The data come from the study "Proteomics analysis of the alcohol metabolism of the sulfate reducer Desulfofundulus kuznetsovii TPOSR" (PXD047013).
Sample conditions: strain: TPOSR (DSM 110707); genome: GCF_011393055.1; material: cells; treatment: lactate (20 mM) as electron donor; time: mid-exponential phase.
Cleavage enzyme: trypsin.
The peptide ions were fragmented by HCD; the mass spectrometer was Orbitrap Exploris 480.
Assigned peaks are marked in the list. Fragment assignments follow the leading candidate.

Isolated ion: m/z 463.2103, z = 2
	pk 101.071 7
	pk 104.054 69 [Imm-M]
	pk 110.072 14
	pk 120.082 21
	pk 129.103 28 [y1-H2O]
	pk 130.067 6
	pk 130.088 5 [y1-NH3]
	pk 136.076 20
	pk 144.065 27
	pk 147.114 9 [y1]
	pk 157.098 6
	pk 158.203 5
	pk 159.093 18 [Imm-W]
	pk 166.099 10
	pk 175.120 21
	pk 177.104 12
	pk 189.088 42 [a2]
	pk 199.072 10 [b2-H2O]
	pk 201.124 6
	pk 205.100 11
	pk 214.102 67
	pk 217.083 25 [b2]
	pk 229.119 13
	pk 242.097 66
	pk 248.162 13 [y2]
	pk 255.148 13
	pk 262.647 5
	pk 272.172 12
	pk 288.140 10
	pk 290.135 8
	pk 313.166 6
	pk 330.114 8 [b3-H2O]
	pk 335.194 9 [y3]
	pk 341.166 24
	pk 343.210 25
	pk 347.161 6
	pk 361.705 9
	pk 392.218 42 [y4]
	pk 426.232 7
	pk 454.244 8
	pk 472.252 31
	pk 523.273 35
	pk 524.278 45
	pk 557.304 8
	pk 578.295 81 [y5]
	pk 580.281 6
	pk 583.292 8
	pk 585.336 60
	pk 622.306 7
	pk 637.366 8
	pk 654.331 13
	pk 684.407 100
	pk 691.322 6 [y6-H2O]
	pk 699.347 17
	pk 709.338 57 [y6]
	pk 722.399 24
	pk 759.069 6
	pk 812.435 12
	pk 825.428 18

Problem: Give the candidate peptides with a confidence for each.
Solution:
- DTMWGSTK 99%

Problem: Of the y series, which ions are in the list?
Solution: y1, y2, y3, y4, y5 and y6.

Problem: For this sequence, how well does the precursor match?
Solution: That is an error of +5.3 ppm, since the calculated m/z is 463.2078.

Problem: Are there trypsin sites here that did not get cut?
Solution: Missed sites: 0.

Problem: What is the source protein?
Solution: MBL fold metallo-hydrolase (GFC01_00960, A0A6N7IMN6, Desulfofundulus thermobenzoicus), residues 254 to 261 (not unique: other genes encoding it, 1).